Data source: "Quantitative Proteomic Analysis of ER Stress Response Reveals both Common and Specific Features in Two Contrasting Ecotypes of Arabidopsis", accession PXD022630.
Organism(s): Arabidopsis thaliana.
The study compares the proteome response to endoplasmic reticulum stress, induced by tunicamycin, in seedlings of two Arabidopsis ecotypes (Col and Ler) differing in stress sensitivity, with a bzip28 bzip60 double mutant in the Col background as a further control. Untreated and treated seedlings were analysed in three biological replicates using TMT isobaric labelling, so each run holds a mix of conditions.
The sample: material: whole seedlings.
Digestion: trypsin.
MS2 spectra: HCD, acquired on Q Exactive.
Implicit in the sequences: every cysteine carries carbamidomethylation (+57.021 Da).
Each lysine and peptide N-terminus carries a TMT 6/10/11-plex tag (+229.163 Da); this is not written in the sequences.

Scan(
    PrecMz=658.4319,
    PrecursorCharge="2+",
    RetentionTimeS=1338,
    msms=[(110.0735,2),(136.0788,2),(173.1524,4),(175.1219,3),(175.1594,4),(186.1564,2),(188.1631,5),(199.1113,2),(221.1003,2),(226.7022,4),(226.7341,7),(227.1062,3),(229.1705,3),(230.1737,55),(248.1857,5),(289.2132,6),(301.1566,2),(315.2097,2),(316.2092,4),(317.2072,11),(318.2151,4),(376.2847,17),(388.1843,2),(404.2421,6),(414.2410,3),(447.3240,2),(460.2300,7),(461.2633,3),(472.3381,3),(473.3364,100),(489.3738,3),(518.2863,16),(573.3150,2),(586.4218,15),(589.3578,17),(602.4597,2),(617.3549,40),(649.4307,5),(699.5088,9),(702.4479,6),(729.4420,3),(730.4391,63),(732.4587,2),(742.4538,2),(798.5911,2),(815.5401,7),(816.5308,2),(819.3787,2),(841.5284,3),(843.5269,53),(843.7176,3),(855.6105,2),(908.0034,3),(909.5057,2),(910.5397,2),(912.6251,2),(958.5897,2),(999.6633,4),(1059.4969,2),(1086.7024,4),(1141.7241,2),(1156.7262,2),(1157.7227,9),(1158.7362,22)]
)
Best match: SSGGVLLPK, secure, 99%
Modified residues: only the fixed ones; Elemental formula: C54[13C]8H108N12[15N]2O16; Calculated mass: 1314.8277 Da; Error: +16.4 ppm; Matched intensity: 76%; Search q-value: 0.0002; Precursor neutral mass: 1314.849 Da; Order taken from the database: none
Matched peaks:
| m/z | ion |
|---|---|
| 376.2847 | y1 |
| 473.3364 | y2 |
| 586.4218 | y3 |
| 699.5088 | y4 |
| 855.6105 | y6 |
| 912.6251 | y7 |
| 999.6633 | y8 |
| 317.2072 | b1 |
| 404.2421 | b2 |
| 461.2633 | b3 |
| 518.2863 | b4 |
| 617.3549 | b5 |
| 730.4391 | b6 |
| 843.5269 | b7 |
| 289.2132 | a1 |
| 589.3578 | a5 |
| 702.4479 | a6 |
| 815.5401 | a7 |
| 649.4307 | prec-H2O++ |
| 301.1566 | internal SGGV |
| 230.1737 | cleaved tag |
| 318.2151 | b1 13C |
| 816.5308 | a7 13C |